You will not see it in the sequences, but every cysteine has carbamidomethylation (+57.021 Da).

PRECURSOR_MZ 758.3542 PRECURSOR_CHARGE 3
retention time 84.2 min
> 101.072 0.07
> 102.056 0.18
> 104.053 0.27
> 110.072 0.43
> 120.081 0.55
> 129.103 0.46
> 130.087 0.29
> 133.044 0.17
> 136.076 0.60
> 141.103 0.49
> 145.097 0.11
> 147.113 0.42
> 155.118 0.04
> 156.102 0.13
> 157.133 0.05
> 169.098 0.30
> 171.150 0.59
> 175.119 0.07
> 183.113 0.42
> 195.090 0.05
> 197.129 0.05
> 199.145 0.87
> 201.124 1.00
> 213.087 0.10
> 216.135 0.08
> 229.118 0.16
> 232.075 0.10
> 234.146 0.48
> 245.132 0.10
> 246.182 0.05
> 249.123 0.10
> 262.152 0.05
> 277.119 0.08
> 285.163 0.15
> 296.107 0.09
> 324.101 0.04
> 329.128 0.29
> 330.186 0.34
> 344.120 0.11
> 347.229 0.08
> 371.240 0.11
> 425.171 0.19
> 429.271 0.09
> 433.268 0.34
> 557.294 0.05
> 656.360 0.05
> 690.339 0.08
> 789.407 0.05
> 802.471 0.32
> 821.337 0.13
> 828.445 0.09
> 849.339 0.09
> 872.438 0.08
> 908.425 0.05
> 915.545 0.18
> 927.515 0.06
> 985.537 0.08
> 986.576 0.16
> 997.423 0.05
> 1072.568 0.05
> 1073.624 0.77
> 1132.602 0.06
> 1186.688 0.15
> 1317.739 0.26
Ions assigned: 147.113 = y(1)+ +K | 234.146 = y(2)+ +S | 347.229 = y(3)+ +I | 690.339 = y(6)+ +NND | 789.407 = y(7)+ +V | 229.118 = b(2)+ +EV | 129.103 = y(1)-H2O+ | 130.087 = y(1)-NH3+ | 216.135 = y(2)-H2O+ | 985.537 = y(9)-CH4SO+ | 1132.602 = y(10)-CH4SO+ | 102.056 = a(1)+ | 201.124 = a(2)+ | 329.128 = internal PAC | 344.120 = internal NND | 104.053 = Imm-M | 110.072 = Imm-H | 120.081 = Imm-F | 133.044 = Imm-C(cam) | 136.076 = Imm-Y
Match: EVPACYYGHFLM(ox)VNNDISK (90%)
Elemental formula: C101H149N25O31S2
Precursor error: +5.1 ppm
Order not shown by the fragments: E1-V2, P3-M12, N14-D16

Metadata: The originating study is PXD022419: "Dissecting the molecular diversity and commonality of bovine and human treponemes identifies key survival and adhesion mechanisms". Conditions of this sample: organism: Treponema sp. T19; material: cell pellet. Cleaved with trypsin. Source instrument: Q Exactive.